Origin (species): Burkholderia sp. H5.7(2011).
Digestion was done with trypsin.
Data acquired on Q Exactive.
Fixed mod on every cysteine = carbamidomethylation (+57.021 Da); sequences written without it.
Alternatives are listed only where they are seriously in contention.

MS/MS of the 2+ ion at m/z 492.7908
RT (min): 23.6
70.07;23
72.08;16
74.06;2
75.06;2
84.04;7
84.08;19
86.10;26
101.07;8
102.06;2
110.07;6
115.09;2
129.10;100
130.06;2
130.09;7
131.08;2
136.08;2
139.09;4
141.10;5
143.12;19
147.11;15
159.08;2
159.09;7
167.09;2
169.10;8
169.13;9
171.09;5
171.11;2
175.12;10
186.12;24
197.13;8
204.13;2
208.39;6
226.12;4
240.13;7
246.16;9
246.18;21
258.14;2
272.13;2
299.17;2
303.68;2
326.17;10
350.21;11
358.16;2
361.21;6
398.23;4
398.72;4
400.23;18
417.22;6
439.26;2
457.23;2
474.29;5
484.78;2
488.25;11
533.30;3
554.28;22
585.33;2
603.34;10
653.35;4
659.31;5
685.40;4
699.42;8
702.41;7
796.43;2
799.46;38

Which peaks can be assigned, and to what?
y1 147.11 | y2 246.18 | y3 361.21 | y4 474.29 | y5 603.34 | y6 702.41 | y7 799.46 | y7²⁺ 400.23 | b2 186.12 | y1-H2O 129.10 | y1-NH3 130.09 | y5-H2O 585.33 | b2-NH3 169.10 | int(PVE) 326.17 | int(EID) 358.16 | int(PVEI) 439.26 | int(VEID) 457.23 | int(PVEID) 554.28 | int(PVEIDV) 653.35 | imm(P) 70.07 | imm(V) 72.08 | imm(E-H2O) 84.04 | imm(K-NH3) 84.08 | imm(L/I) 86.10 | imm(E) 102.06

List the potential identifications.
GKPVEIDVK
How sure: almost certain

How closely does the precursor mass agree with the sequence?
The calculated m/z is 492.7898, so the error is +1.9 ppm.

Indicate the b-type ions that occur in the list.
b2.

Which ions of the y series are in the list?
y1, y2, y3, y4, y5, y6 and y7.

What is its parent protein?
Transmembrane protein (DM43_1359, A0AA88YXU9, Burkholderia cepacia), residues 87 to 95; the same sequence is also encoded elsewhere (other genes: 10).